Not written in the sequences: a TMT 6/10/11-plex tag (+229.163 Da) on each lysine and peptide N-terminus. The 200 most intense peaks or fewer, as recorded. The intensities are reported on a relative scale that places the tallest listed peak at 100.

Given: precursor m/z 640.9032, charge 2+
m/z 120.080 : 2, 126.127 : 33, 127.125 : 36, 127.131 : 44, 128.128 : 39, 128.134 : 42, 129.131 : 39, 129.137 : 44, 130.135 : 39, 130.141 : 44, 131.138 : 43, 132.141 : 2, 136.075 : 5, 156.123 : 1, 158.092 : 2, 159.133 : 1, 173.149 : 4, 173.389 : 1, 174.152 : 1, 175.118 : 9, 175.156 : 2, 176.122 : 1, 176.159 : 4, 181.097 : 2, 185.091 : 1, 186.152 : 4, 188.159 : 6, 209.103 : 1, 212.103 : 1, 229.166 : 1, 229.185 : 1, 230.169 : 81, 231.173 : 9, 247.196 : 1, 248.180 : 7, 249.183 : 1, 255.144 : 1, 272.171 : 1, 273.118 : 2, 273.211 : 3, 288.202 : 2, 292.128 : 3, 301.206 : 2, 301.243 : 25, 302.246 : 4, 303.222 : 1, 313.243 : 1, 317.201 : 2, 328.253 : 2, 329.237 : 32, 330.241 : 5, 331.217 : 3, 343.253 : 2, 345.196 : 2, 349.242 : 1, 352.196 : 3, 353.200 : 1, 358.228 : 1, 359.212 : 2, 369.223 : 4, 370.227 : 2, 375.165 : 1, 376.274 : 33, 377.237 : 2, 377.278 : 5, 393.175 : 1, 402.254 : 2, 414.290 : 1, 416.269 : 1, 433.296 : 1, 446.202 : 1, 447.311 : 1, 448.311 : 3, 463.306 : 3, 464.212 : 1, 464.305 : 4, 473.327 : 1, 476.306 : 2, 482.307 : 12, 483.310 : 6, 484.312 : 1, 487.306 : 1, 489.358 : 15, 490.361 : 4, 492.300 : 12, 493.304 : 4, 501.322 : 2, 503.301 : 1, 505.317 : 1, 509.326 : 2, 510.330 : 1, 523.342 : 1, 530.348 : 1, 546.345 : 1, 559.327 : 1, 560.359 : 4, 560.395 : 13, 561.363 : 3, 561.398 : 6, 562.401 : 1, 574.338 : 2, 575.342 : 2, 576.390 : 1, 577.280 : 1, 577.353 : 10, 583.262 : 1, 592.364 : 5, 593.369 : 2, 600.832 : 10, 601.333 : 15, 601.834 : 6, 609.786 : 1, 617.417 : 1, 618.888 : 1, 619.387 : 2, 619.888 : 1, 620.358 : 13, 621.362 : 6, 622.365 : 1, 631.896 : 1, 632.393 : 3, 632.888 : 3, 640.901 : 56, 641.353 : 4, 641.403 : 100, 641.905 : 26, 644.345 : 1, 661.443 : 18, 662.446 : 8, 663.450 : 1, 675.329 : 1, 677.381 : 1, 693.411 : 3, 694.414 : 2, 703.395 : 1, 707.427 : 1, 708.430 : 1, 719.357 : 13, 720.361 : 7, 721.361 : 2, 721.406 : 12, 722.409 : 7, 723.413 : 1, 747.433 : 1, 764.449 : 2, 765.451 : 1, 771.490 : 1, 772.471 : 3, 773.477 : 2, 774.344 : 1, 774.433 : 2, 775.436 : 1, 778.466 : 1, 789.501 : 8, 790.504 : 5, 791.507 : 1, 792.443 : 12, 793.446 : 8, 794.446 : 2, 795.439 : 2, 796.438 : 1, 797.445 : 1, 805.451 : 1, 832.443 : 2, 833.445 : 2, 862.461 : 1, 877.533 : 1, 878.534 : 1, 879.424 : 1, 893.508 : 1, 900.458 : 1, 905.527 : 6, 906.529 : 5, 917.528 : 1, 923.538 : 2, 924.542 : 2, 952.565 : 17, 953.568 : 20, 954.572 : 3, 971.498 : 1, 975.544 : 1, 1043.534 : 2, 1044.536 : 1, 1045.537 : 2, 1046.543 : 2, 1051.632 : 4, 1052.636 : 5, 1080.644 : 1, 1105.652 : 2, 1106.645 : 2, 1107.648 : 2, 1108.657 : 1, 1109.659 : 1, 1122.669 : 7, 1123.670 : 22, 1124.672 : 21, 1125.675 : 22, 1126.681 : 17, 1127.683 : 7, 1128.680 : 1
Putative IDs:
#1 VYQTALK 99%
Intensity explained: 65%; Bond coverage: 6 of 6; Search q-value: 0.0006; Protein: CAAX prenyl protease (ste24a, Q7K172); Species: Drosophila melanogaster; Stretches of unproven order: none
Assigned peaks:
y1	376.27
y2	489.36
y3	560.40
y4	661.44
y5	789.50
y6	952.57
b1	329.24
b2	492.30
b3	620.36
b4	721.41
b5	792.44
b6	905.53
y5-H2O	771.49
y5-NH3	772.47
b4-H2O	703.40
b5-H2O	774.43
a1	301.24
a2	464.31
a3	592.36
a4	693.41
a5	764.45
a6	877.53
p-H2O 2+	631.90
p-NH3 2+	632.39
p 2+	640.90
YQT-H2O internal	375.17
YQT internal	393.18
YQTA internal	464.21
imm Y	136.08
intact tag	230.17
tag reporter	126.13
tag reporter	127.13
tag reporter	127.13
tag reporter	128.13
tag reporter	128.13
tag reporter	129.13
tag reporter	129.14
tag reporter	130.14
tag reporter	130.14
tag reporter	131.14
tag reporter isotope	132.14
intact tag isotope	231.17
a1 isotope	302.25
b1 isotope	330.24
y1 isotope	377.28
y2 isotope	490.36
b2 isotope	493.30
y3 isotope	561.40
y3 2nd isotope	562.40
a3 isotope	593.37
b3 isotope	621.36
b3 2nd isotope	622.37
p-NH3 2+ isotope	632.89
y4 isotope	662.45
y4 2nd isotope	663.45
a4 isotope	694.41
b4 isotope	722.41
b4 2nd isotope	723.41
a5 isotope	765.45
y5-NH3 isotope	773.48
b5-H2O isotope	775.44
y5 isotope	790.50
y5 2nd isotope	791.51
b5 isotope	793.45
b5 2nd isotope	794.45
a6 isotope	878.53
b6 isotope	906.53
y6 isotope	953.57
y6 2nd isotope	954.57

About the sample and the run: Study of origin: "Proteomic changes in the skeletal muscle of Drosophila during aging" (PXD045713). Organism: Drosophila melanogaster. Sample conditions: run type: fraction series; strain: w1118; material: thorax (skeletal muscle), male; mixed conditions: age 1 week and 8 weeks; fraction: 4. Digest: trypsin. Tandem mass spectra were obtained on Orbitrap Fusion by means of HCD fragmentation.